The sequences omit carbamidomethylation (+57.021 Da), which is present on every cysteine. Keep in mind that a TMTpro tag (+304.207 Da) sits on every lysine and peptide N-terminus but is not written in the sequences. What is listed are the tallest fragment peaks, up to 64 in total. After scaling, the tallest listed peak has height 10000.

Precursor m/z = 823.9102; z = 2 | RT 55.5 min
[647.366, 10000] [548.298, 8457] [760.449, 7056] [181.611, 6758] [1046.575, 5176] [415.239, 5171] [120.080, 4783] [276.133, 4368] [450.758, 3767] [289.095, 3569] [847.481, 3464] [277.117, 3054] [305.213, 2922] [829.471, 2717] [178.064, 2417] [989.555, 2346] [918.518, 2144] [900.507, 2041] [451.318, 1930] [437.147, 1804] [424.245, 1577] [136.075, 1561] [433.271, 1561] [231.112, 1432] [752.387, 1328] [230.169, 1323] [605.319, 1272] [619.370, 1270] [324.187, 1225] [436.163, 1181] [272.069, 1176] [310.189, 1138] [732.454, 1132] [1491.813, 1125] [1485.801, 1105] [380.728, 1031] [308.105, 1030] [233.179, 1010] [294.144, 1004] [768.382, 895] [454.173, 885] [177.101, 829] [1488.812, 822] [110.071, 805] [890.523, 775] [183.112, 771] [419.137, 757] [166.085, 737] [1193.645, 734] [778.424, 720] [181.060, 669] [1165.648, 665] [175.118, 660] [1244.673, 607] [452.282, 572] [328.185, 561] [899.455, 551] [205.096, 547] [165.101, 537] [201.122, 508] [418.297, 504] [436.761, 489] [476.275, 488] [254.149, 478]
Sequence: QDVISAAGFCQF
Probability: 99%
Modifications: only the fixed ones
Formula: C67[13C]7H112N16[15N]2O22S
Calculated monoisotopic mass: 1645.8095 Da
Share of listed intensity explained: 63%
Source protein: Zinc finger protein castor homolog 1 (CASZ1, Q86V15)
Taxon: Homo sapiens
Measured neutral mass: 1645.806 Da
Peptide ends: one end was not made by the enzyme
Fragment ions:
120.080  imm(F)
166.085  y1
177.101  internal GF-CO
183.112  internal IS-H2O
201.122  internal IS
205.096  internal GF
276.133  y2-H2O
277.117  y2-NH3
289.095  internal CQ
294.144  y2
305.213  whole tag
308.105  internal FC
328.185  internal DVI
433.271  b1
436.163  y3-H2O
437.147  y3-NH3
454.173  y3
548.298  b2
619.370  a3
647.366  b3
732.454  a4
760.449  b4
829.471  b5-H2O
847.481  b5
890.523  a6
900.507  b6-H2O
918.518  b6
989.555  b7
1046.575  b8
1165.648  a9
1193.645  b9

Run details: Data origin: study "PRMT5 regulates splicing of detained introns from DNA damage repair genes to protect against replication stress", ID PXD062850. The sample was obtained from Homo sapiens. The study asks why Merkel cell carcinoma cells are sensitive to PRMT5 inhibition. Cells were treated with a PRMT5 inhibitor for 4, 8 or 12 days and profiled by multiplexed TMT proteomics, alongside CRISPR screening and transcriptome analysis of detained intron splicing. Experimental condition: material: Merkel cell carcinoma cells. The proteins were cleaved with trypsin. Instrument and fragmentation method: Orbitrap Eclipse, HCD.